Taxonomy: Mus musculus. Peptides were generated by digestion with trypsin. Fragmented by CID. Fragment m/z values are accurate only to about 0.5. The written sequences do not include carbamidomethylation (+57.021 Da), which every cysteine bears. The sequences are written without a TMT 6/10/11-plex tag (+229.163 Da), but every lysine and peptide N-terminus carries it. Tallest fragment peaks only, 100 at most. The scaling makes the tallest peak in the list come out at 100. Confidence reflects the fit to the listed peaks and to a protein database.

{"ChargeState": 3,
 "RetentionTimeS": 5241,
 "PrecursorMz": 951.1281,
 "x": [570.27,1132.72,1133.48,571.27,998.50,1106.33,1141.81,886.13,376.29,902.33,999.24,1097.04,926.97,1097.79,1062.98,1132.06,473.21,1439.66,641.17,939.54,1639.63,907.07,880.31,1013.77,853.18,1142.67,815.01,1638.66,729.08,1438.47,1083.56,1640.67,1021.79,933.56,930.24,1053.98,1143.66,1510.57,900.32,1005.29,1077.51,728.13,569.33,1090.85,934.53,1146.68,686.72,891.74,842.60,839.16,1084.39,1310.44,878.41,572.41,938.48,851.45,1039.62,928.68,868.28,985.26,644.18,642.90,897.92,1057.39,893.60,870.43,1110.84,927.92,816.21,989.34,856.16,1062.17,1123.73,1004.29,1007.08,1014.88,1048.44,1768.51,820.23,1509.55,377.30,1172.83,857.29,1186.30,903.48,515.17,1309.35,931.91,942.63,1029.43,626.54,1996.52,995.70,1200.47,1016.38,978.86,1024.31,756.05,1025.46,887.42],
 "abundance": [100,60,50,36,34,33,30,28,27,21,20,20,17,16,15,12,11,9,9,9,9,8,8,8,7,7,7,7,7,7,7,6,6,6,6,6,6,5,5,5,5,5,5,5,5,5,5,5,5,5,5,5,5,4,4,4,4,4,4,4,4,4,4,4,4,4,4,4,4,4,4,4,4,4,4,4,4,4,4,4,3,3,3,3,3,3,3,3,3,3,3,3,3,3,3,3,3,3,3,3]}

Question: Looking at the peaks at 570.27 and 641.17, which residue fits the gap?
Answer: The gap comes to 70.90. The residue that fits is alanine (A), residue mass 71.04.

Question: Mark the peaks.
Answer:
- 376.29: y1 +K
- 473.21: y2 +P
- 570.27: y3 +P
- 641.17: y4 +A
- 886.13: y14^2+
- 515.17: b3 +DVA
- 644.18: b4 +E
- 1309.35: b10
- 1438.47: b11 +E
- 1509.55: b12 +A
- 1638.66: b13 +E
- 998.50: b16^2+ +EEV
- 1106.33: b18^2+ +QS
- 1141.81: b19^2+ +A
- 938.48: y7-NH3
- 1097.04: b18-H2O^2+
- 1132.72: b19-H2O^2+
- 377.30: y1 isotope
- 571.27: y3 isotope

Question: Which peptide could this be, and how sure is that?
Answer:
1. DVAEGNVS[Phospho]DLEAEEEVQSAPPK: 0.99

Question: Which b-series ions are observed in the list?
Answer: b3, b4, b10, b11, b12, b13, b16, b18 and b19.

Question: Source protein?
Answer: TELO2-interacting protein 1 homolog (Tti1, Q91V83), residues 816 to 837.